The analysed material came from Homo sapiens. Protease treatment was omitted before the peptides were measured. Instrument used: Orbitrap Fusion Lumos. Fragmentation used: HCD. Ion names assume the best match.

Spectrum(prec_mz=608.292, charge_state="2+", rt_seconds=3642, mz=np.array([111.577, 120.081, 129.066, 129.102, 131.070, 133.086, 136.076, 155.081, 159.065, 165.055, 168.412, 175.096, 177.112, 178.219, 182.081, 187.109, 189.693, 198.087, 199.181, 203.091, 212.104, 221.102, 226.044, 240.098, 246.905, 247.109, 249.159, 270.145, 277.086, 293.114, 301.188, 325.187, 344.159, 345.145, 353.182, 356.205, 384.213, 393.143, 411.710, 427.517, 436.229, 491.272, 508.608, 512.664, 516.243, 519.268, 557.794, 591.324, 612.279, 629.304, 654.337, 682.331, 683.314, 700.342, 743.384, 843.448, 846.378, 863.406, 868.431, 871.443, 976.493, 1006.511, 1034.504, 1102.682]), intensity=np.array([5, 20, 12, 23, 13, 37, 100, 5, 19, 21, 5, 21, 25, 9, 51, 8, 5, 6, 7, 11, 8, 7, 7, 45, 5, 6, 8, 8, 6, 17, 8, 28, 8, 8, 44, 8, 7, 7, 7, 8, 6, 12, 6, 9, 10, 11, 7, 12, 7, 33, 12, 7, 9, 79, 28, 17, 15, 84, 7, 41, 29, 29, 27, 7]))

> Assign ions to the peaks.
m/z 182.081: y1 +Y
m/z 345.145: y2 +Y
m/z 629.304: y4 +RQ
m/z 700.342: y5 +A
m/z 863.406: y6 +Y
m/z 976.493: y7 +I
m/z 240.098: b2 +[Gln->pyro-Glu]-QQ
m/z 353.182: b3 +I
m/z 516.243: b4 +Y
m/z 743.384: b6 +AR
m/z 871.443: b7 +Q
m/z 436.229: b7++
m/z 1034.504: b8 +Y
m/z 612.279: y4-NH3
m/z 683.314: y5-NH3
m/z 846.378: y6-NH3
m/z 212.104: a2
m/z 325.187: a3
m/z 843.448: a7
m/z 1006.511: a8
m/z 356.205: ARQ internal
m/z 519.268: YARQ internal
m/z 136.076: Imm-Y

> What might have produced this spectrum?
[Gln->pyro-Glu]-QQIYARQYY (prob. 99%)

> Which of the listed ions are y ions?
y1, y2, y4, y5, y6 and y7.

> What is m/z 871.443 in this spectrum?
m/z 871.443 = b7; the first 7 residues (QQIYARQ), charge 1+.

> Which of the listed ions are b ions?
b2, b3, b4, b6, b7 and b8.

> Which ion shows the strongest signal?
m/z: 136.076 | Ion: Imm-Y | Description: the immonium ion of tyrosine